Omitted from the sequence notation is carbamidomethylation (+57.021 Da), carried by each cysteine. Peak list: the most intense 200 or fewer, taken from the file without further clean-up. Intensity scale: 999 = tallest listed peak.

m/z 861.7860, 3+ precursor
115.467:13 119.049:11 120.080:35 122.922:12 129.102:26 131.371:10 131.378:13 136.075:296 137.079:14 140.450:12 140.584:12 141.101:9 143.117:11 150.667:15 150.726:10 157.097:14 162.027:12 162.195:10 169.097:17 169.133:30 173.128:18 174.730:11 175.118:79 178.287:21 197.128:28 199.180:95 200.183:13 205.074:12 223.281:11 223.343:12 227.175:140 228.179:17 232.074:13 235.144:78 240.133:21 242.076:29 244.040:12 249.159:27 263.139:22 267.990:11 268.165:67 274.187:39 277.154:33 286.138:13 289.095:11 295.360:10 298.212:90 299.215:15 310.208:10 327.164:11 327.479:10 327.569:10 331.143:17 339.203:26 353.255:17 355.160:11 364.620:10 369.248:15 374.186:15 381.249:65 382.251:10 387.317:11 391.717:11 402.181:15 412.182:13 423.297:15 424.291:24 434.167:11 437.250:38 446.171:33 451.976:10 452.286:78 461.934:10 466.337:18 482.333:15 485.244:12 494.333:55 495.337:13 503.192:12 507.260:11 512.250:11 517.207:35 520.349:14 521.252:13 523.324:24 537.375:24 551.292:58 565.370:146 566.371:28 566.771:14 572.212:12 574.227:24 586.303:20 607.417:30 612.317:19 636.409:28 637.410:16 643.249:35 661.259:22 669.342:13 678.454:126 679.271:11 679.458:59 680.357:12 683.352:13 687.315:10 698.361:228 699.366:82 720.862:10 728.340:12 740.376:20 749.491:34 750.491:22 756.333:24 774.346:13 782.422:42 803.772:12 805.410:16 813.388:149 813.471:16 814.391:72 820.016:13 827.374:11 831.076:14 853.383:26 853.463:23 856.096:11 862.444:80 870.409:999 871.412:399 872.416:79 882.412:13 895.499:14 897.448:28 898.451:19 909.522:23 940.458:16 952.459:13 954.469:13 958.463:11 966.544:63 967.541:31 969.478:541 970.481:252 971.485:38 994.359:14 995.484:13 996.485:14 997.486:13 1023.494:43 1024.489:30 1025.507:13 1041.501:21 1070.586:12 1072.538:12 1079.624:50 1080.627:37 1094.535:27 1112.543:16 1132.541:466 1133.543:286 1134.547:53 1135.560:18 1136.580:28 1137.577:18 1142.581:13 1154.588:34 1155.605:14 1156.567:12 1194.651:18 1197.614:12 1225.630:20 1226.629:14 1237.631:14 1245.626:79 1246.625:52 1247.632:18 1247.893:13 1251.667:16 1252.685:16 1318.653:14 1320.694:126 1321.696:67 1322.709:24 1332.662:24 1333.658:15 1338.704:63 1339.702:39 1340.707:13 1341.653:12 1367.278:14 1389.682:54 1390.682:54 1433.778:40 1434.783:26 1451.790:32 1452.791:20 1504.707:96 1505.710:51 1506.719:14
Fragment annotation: y1 +R = 175.118 | y2 +V = 274.187 | y3 +Y = 437.250 | y4 +N = 551.292 | y5 +F = 698.361 | y6 +D = 813.388 | y7 +G = 870.409 | y8 +V = 969.478 | y8²⁺ = 485.244 | y9 +Y = 1132.541 | y9²⁺ = 566.771 | y10 +L = 1245.626 | y11 +S = 1332.662 | y12 +G = 1389.682 | y13 +D = 1504.707 | b2 +LL = 227.175 | b3 +A = 298.212 | b5 +PV = 494.333 | b6 +A = 565.370 | b7 +L = 678.454 | b8 +A = 749.491 | b9 +C = 909.522 | b10 +G = 966.544 | b11 +I = 1079.624 | b12 +D = 1194.651 | b13 +G = 1251.667 | b14 +S = 1338.704 | b15 +L = 1451.790 | y7-NH3 = 853.383 | y8-NH3 = 952.459 | b14-H2O = 1320.694 | b15-H2O = 1433.778 | a2 = 199.180 | a5 = 466.337 | a6 = 537.375 | precursor-NH3³⁺ = 856.096 | internal VG-CO = 129.102 | internal AP-CO = 141.101 | internal VG = 157.097 | internal AP = 169.097 | internal PV-CO = 169.133 | internal PV = 197.128 | internal AC = 232.074 | internal YV-CO = 235.144 | internal LY-CO = 249.159 | internal YV = 263.139 | internal APV = 268.165 | internal LY = 277.154 | internal GID = 286.138 | internal ACG = 289.095 | internal CGI = 331.143 | internal APVA = 339.203 | internal LAPV = 381.249 | internal LACG = 402.181 | internal GDFN = 434.167 | internal CGID = 446.171 | internal PVALA = 452.286 | internal PVALAC = 612.317 | Imm-F = 120.080 | Imm-Y = 136.075 | Imm-Y M+1 = 137.079 | a2 M+1 = 200.183 | b2 M+1 = 228.179 | b3 M+1 = 299.215 | internal LAPV M+1 = 382.251 | b5 M+1 = 495.337 | b6 M+1 = 566.371 | b7 M+1 = 679.458 | y5 M+1 = 699.366 | b8 M+1 = 750.491 | y6 M+1 = 814.391 | y7 M+1 = 871.412 | y7 M+2 = 872.416 | b10 M+1 = 967.541 | y8 M+1 = 970.481 | y8 M+2 = 971.485 | b11 M+1 = 1080.627 | y9 M+1 = 1133.543 | y9 M+2 = 1134.547 | y9 M+3 = 1135.560 | y10 M+1 = 1246.625 | y10 M+2 = 1247.632 | b14-H2O M+1 = 1321.696 | b14-H2O M+2 = 1322.709 | y11 M+1 = 1333.658 | b14 M+1 = 1339.702 | b14 M+2 = 1340.707 | y12 M+1 = 1390.682 | b15-H2O M+1 = 1434.783 | b15 M+1 = 1452.791 | y13 M+1 = 1505.710 | y13 M+2 = 1506.719
Leading candidate: LLAPVALACGIDGSLYVGDFNYVR, 0.90
Chemical formula: C118H183N29O34S; Monoisotopic mass: 2582.3203 Da; Mass error: +6.1 ppm; Bonds covered: 21 of 23; Protein: Teneurin-3 (TENM3, Q9P273); Location: 1172-1195; Stretches of unproven order: P4-V5

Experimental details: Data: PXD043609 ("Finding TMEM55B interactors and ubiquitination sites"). Derived from Homo sapiens. The sample: strain: U2OS; material: cells; genotype: overexpression of TMEM55B-GFP; extract: GFP immunoprecipitation, gel bands. The proteins underwent trypsin digestion. Instrument and fragmentation method: Orbitrap Fusion Lumos, HCD.